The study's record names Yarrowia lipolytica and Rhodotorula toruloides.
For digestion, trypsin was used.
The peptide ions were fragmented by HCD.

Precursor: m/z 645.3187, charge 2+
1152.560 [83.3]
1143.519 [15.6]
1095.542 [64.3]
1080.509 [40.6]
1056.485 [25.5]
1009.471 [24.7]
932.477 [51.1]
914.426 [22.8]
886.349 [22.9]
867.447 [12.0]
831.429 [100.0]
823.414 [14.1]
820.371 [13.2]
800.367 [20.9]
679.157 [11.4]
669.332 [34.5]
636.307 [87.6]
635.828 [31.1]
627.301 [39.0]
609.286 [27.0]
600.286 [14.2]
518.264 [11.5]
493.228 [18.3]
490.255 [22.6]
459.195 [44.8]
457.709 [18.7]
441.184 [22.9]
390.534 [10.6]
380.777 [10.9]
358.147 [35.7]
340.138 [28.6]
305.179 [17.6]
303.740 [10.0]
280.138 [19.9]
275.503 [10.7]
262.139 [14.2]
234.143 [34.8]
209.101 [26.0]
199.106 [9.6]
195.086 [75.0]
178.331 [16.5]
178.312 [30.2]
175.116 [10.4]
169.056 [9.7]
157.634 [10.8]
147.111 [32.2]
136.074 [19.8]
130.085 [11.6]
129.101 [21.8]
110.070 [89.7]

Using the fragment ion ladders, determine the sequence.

Since the precursor at m/z 645.3187 has charge 2+, its neutral mass is 1288.623 Da.

From the C-terminus, the y series, with water plus one proton (19.018) as its origin:
y1 147.111: +128.093 = K
y2 234.143: +87.032 = S
y3 305.179: +71.036 = A
y5 490.255: +185.076 = a gap, perhaps A + N, or G + Q
y ion 831.429: +341.174 = an unresolved gap
y ion 932.477: +101.048 = T
y ion 1095.542: +163.065 = Y
y ion 1152.560: +57.018 = G
Last y ion to MH+: 137.07 = H

b ladder as read from the N-terminus, with a proton (1.007) as the base:
b2 195.086: +194.079 = a gap, perhaps G + H
b3 358.147: +163.061 = Y
b4 459.195: +101.048 = T
b6 669.332: +210.137 = a gap, perhaps L/I + P
b7 800.367: +131.035 = M
b ion 1056.485: +256.118 = perhaps Q + Q
b ion 1143.519: +87.034 = S
Spacing between the final b ion and MH+ minus water: 128.10 = K

Partial sequence: HGYT[210.137]M[185.076]ASK.

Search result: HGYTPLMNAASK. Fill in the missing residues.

PL weighs 210.137, for the gap of 210.137.
NA weighs 185.080, for the gap of 185.076.
The whole peptide comes to 1288.623 Da, against 1288.623 measured.

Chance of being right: 0.99
Fragment ions: 110.070: H immonium; 129.101: y1-H2O; 130.085: y1-NH3; 136.074: Y immonium; 147.111: y1; 195.086: b2; 199.106: internal-TP; 234.143: y2; 305.179: y3; 340.138: b3-H2O; 358.147: b3; 441.184: b4-H2O; 457.709: b8^2; 459.195: b4; 490.255: y5; 493.228: b9^2; 636.307: prec-H2O^2; 669.332: b6; 800.367: b7; 831.429: y8; 932.477: y9; 1056.485: b10; 1095.542: y10; 1143.519: b11; 1152.560: y11